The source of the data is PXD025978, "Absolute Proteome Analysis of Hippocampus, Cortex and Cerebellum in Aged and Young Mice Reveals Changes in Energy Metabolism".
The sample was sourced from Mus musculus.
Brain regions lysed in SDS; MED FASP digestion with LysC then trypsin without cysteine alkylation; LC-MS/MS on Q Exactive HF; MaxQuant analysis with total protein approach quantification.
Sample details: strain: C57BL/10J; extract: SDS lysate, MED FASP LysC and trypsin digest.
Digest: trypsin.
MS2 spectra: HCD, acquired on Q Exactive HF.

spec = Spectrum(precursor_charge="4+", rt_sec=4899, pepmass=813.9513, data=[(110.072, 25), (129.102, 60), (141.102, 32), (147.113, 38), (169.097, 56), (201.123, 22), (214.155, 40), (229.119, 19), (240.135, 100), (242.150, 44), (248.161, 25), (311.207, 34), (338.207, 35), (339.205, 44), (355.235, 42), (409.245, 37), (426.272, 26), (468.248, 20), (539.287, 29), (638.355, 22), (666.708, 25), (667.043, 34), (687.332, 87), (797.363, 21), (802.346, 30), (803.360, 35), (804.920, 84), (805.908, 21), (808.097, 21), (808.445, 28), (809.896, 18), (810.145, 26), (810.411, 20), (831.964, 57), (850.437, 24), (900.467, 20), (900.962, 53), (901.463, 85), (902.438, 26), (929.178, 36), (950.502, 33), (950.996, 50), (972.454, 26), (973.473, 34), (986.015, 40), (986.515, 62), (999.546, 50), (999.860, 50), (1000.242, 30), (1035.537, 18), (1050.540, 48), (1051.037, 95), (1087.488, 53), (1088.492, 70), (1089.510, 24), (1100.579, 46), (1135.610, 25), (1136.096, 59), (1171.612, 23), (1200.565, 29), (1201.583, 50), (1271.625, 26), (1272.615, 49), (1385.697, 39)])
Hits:
  KKPDPLEIGYQAHLPPESLSQLVSRQPPK (confidence 45%)
  SLASGSVPAAPHKRPAAATATARPSTLPARDVK (confidence 5%)
More than one sequence is compatible with the scan.
Measured neutral mass: 3251.776 Da
Peak identities (top candidate):
Imm-H: 110.072
b2++: 129.102
y1+: 147.113
y17+++: 638.355
b7+: 808.445
y15++: 831.964
y27+++: 999.546